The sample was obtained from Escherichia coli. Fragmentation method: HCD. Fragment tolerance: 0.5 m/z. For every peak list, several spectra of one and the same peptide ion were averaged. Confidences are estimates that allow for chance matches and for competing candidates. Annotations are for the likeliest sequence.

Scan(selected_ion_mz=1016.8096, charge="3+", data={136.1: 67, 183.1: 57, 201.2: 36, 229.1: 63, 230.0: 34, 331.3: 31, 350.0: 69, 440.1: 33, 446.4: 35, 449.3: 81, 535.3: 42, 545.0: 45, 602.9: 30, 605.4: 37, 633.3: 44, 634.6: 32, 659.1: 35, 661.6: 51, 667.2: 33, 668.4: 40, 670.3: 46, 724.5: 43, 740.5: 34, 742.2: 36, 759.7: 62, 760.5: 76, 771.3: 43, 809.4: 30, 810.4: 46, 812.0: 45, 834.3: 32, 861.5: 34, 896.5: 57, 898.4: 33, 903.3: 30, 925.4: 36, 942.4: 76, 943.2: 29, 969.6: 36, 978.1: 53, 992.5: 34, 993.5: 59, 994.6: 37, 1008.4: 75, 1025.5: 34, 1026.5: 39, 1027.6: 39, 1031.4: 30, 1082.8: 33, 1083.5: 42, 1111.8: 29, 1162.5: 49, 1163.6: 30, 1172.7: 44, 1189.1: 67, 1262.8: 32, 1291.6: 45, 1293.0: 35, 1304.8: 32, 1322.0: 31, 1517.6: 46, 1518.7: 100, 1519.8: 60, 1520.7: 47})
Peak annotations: 1518.7 [y14+], 449.3 [b4+], 136.1 [Imm-Y], 1519.8 [y14+ isotope], 810.4 [y8+], 633.3 [b6+], 668.4 [y6+], 1026.5 [y10+], 925.4 [y9+], 809.4 [y15++], 1111.8 [b20-NH3++]
Leading candidate: DAYVLAEGQNELQVPMTYTDAAGN(+0.98)TFTK (0.90)
Molecular formula: C133H202N32O48S | Theoretical neutral mass: 3047.4070 Da | Intensity explained: 20% | From protein: Membrane protein insertase YidC (yidC, P25714)